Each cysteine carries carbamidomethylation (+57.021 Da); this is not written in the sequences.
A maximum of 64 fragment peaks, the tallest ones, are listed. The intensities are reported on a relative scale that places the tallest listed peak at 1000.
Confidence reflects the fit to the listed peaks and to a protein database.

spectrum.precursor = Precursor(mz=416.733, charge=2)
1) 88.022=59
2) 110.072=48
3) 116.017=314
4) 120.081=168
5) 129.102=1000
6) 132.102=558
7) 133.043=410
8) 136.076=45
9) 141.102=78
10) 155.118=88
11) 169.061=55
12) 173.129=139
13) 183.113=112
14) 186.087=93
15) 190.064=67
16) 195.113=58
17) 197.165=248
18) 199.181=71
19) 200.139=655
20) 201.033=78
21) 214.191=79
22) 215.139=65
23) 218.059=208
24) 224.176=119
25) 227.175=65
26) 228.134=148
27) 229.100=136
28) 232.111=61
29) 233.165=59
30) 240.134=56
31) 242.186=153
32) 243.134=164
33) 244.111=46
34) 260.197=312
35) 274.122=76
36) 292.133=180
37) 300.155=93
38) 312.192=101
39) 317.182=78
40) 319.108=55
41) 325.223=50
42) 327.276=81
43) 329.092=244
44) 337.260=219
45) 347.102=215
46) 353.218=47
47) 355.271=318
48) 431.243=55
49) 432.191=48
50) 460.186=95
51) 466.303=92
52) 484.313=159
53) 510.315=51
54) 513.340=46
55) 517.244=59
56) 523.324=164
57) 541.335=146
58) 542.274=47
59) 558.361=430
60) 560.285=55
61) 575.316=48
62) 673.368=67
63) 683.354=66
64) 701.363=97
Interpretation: KLIEGCL
Estimated confidence: secure, 99%
Modifications: only the fixed ones; Explained intensity: 39%; Bonds covered: 5 of 6; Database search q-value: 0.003; Species: Caenorhabditis elegans; Neutral mass: 831.451 Da; Order taken from the database: K1-L2
Labelled peaks: y1+ 132.102, imm. C(cam) 133.043, b3+ 355.271, int EGC-H2O 329.092, b3-H2O+ 337.260, int EGC 347.102, y2+ 292.133, b5-H2O+ 523.324, b4+ 484.313, b2+ 242.186, b5+ 541.335, b2-H2O+ 224.176, b6+ 701.363, y4-H2O+ 460.186, int IEG 300.155, b4-H2O+ 466.303, a3+ 327.276, a2+ 214.191, y2-H2O+ 274.122, a6+ 673.368, b6-H2O+ 683.354, a5+ 513.340

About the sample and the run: The sample derives from Caenorhabditis elegans. Recorded for this sample: strain: syp-4::ha(ie29); gfp::cosa-1(meIs8); genotype: HA-tagged SYP-4, GFP-tagged COSA-1; material: meiotic nuclei from germline; time: young adult (48 hours after L1); medium: peptone-enriched nematode growth medium with E. coli OP50; treatment: bait: anti-HA antibody (SYP-4::HA); extract: anti-HA immunoprecipitation, in-gel digestion. The proteins had been digested by chymotrypsin.